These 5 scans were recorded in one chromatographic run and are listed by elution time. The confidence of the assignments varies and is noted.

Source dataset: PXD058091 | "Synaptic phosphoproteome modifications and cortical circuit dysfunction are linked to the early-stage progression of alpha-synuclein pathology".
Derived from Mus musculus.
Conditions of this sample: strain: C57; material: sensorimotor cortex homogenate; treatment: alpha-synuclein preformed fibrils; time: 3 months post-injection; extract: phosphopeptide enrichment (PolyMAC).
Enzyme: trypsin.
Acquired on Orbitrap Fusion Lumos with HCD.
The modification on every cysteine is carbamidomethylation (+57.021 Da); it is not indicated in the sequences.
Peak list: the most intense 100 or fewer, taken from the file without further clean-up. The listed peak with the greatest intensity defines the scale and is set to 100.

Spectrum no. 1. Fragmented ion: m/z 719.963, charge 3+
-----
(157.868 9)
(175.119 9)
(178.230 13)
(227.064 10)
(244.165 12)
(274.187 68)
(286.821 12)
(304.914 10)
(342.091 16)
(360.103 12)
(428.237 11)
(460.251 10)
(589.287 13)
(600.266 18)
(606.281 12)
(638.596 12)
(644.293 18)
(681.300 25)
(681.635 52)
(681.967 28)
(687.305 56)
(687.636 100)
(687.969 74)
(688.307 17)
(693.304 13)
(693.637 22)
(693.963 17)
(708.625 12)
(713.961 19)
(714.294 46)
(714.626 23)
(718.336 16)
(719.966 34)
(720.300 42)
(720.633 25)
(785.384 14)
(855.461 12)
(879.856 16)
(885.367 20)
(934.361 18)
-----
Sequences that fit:
1) EDDAES(ph)GGRRSEAEEGEVR: uncertain
2) EDDAESGGRRS(ph)EAEEGEVR: uncertain
Interpreted peaks, assuming the first: y1 = 175.119, y2 = 274.187, y4 = 460.251, y6 = 718.336, y16+++ = 600.266, b3 = 360.103, b2-H2O = 227.064, b3-H2O = 342.091, precursor-H3PO4+++ = 687.305, precursor-H2O+++ = 713.961, precursor-H3PO4+++ iso1 = 687.636, precursor-H3PO4+++ iso2 = 687.969, precursor-H3PO4+++ iso3 = 688.307, precursor-H2O+++ iso1 = 714.294, precursor-H2O+++ iso2 = 714.626

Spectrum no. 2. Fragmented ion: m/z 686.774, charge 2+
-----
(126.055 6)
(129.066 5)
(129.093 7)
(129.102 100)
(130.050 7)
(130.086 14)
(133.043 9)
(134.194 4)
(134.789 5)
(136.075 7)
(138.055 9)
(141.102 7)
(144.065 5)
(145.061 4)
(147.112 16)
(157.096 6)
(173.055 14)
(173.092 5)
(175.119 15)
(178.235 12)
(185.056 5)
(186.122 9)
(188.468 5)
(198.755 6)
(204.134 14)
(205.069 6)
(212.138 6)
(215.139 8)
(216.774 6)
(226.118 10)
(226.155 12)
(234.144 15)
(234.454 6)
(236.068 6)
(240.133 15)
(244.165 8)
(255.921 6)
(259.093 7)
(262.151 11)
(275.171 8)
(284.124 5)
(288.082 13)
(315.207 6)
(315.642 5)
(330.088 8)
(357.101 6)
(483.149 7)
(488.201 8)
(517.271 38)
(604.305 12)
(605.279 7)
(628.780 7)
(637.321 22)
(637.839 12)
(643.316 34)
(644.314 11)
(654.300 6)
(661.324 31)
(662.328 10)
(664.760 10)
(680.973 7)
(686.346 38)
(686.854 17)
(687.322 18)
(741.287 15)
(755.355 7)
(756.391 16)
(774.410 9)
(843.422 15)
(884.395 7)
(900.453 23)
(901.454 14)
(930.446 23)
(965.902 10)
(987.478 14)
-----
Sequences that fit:
1) DGDSGS(ph)LGSPSASR: probable
2) DGDSGSLGS(ph)PSASR: outside chance
Bond coverage: 8 of 13
Interpreted peaks, assuming the first: y1 = 175.119, y2 = 262.151, y5 = 517.271, y6 = 604.305, y7 = 661.324, y8 = 774.410, b2 = 173.055, b3 = 288.082, y7-H2O = 643.316, y8-H2O = 756.391, y9-H3PO4 = 843.422, y10-H3PO4 = 900.453, y11-H3PO4 = 987.478, b4-H2O = 357.101, a2 = 145.061, y7-H2O iso1 = 644.314, y7 iso1 = 662.328, y10-H3PO4 iso1 = 901.454

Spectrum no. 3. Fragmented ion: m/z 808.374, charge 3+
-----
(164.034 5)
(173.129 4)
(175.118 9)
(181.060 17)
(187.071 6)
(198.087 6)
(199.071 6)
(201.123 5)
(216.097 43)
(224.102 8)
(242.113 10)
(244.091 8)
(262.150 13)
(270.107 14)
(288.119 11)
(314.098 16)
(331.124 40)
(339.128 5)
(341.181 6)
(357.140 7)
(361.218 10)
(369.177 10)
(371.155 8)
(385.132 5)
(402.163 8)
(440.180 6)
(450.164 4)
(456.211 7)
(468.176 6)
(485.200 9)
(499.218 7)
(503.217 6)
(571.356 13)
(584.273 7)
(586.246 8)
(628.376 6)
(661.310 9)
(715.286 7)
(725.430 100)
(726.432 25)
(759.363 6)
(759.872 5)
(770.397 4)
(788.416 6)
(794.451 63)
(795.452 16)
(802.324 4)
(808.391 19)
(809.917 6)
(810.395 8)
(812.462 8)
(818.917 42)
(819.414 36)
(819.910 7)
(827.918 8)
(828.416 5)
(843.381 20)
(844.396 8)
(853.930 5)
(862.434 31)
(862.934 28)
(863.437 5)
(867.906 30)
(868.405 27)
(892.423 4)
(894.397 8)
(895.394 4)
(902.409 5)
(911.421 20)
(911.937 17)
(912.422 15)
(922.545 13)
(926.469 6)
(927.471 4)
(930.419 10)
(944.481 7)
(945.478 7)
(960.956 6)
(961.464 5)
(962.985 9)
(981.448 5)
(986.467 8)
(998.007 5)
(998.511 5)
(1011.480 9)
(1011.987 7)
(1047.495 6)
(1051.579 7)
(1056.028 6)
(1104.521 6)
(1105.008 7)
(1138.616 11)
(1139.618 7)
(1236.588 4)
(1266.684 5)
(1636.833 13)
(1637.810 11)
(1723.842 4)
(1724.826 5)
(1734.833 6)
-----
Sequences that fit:
1) SQDATVSPGSEQSEKS(ph)PGPIVSR: secure
Bond coverage: 16 of 22
Interpreted peaks: y1 = 175.118, y2 = 262.150, y3 = 361.218, y5 = 571.356, y6 = 628.376, y7 = 725.430, y8 = 892.423, y11 = 1236.588, y16++ = 867.906, y17++ = 911.421, y18++ = 960.956, y19++ = 1011.480, y21++ = 1104.521, b2 = 216.097, b3 = 331.124, b4 = 402.163, b5 = 503.217, b9 = 843.381, b10 = 930.419, y8-H3PO4 = 794.451, y9-H3PO4 = 922.545, y10-H3PO4 = 1051.579, y11-H3PO4 = 1138.616, y12-H3PO4 = 1266.684, y15-H3PO4++ = 770.397, y16-H3PO4 = 1636.833, y16-H3PO4++ = 818.917, y17-H3PO4 = 1723.842, y17-H3PO4++ = 862.434, y17-H2O++ = 902.409, y20-H3PO4++ = 998.007, b2-H2O = 198.087, b2-NH3 = 199.071, b3-NH3 = 314.098, b4-NH3 = 385.132, b5-H2O = 485.200, b6-H2O = 584.273, internal TV-CO = 173.129, internal DA = 187.071, internal TV = 201.123, internal SPG-H2O = 224.102, internal SPG = 242.113, internal QD = 244.091, internal DAT-H2O = 270.107, internal DAT = 288.119, internal VSPG = 341.181, internal PGSE = 371.155, internal PGSEQ = 499.218, internal PGSEQS = 586.246, y7 iso1 = 726.432, y8-H3PO4 iso1 = 795.452, y16-H3PO4++ iso1 = 819.414, y16-H3PO4++ iso2 = 819.910, y17-H3PO4++ iso1 = 862.934, y17-H3PO4++ iso2 = 863.437, y16++ iso1 = 868.405, y18++ iso1 = 961.464, y20-H3PO4++ iso1 = 998.511, y19++ iso1 = 1011.987, y11-H3PO4 iso1 = 1139.618

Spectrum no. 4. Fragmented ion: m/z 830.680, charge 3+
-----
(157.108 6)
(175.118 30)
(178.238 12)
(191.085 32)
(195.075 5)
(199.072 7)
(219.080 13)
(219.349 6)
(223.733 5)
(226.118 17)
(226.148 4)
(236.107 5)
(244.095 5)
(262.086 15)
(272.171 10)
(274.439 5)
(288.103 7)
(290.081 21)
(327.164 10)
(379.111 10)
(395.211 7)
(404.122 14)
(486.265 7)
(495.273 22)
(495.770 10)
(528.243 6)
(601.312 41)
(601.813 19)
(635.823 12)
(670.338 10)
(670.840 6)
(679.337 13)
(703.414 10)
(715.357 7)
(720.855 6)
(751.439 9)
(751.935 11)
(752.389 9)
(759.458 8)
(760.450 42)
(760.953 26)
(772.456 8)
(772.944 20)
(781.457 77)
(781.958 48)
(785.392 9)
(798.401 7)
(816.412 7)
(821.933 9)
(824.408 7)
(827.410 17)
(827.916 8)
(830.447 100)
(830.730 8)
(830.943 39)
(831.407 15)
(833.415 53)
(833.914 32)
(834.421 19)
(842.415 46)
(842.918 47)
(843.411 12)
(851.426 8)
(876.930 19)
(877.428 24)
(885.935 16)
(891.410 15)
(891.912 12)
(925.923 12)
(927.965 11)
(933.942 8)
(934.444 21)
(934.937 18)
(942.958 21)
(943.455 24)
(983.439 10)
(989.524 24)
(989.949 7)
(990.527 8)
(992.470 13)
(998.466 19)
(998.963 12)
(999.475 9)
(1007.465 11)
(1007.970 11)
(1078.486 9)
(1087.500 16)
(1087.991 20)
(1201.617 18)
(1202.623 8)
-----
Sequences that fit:
1) SMCENSPQTSS(ph)PDLSSEELRR: secure
Bond coverage: 7 of 20
Interpreted peaks: y1 = 175.118, y6++ = 395.211, y8 = 989.524, y8++ = 495.273, y10 = 1201.617, y10++ = 601.312, y15++ = 891.410, b2 = 219.080, b3 = 379.111, y1-H2O = 157.108, y8-H2O++ = 486.265, y11-H3PO4++ = 635.823, y12-H3PO4++ = 679.337, y15-H3PO4++ = 842.415, y16-H3PO4++ = 885.935, y16-H2O++ = 925.923, y17-H3PO4++ = 942.958, y17-NH3++ = 983.439, y18-H3PO4++ = 1007.465, y19-H3PO4++ = 1087.500, a2 = 191.085, internal PQT = 327.164, internal CEN = 404.122, y8++ iso1 = 495.770, y10++ iso1 = 601.813, y15-H3PO4++ iso1 = 842.918, y15++ iso1 = 891.912, y17-H3PO4++ iso1 = 943.455, y8 iso1 = 990.527, y18-H3PO4++ iso1 = 1007.970, y10 iso1 = 1202.623

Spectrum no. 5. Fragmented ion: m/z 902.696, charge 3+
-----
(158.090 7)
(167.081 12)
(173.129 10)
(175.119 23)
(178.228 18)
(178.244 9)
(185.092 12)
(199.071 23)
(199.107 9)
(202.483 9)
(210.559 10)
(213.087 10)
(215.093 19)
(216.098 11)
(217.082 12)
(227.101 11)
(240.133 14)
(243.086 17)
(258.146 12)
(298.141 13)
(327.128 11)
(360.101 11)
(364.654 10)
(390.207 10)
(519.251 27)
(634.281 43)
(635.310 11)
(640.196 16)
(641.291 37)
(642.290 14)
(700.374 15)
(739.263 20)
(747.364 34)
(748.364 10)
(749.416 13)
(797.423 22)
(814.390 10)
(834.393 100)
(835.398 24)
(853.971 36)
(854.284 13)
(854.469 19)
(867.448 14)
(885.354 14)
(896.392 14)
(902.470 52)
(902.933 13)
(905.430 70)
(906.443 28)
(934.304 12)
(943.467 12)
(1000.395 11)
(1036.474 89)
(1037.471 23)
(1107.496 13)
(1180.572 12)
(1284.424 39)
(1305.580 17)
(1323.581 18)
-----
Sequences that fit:
1) TNS(ph)EQVDEDADVDTAMASLDEQSR: favoured
2) T(ph)NSEQVDEDADVDTAMASLDEQSR: outside chance
Interpreted peaks, assuming the first: y1 = 175.119, y3 = 390.207, y4 = 519.251, y5 = 634.281, y6 = 747.364, y7 = 834.393, y8 = 905.430, y9 = 1036.474, y12 = 1323.581, b5 = 640.196, b6 = 739.263, b7 = 854.284, b11 = 1284.424, y1-NH3 = 158.090, y12-H2O = 1305.580, b2-NH3 = 199.071, b6-H3PO4 = 641.291, b8-H3PO4 = 885.354, internal QS = 216.098, internal DT = 217.082, internal DED = 360.101, b6-H3PO4 iso1 = 642.290, y6 iso1 = 748.364, y7 iso1 = 835.398, y9 iso1 = 1037.471